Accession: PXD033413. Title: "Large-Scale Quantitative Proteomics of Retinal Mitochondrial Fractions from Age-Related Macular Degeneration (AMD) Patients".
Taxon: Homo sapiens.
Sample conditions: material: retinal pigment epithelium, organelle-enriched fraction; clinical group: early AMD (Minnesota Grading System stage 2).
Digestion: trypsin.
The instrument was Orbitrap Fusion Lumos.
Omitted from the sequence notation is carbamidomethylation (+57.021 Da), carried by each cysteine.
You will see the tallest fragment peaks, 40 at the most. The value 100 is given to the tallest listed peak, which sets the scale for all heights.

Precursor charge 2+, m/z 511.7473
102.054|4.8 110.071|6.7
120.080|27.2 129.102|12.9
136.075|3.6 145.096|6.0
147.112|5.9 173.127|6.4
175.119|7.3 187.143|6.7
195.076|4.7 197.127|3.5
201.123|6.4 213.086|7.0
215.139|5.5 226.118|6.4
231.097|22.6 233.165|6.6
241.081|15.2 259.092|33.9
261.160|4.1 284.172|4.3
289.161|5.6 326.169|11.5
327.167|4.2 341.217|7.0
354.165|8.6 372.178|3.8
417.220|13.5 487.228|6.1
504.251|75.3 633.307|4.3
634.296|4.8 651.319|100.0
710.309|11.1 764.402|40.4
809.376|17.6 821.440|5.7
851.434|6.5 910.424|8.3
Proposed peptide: EEIFSQNR - almost certain, 99%
Modified residues: none
Formula: C43H67N13O16
Precursor mass error: -2.8 ppm
Explained intensity: 71%
Bonds covered: 6 of 7
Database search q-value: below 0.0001
Source protein: Myosin-14 (MYH14, Q7Z406)
Protein positions: 1686-1693
Neutral mass: 1021.480 Da
Stretches of unproven order: none
Assignments:
ion	m/z
y5	651.319
y4	504.251
y6	764.402
b2	259.092
F immonium	120.080
a2	231.097
b2-H2O	241.081
y3	417.220
b3-H2O	354.165
y1	175.119
int IF-CO	233.165
y4-NH3	487.228
y2	289.161
y5-NH3	634.296
a1	102.054
y5-H2O	633.307
int IF	261.160
b3	372.178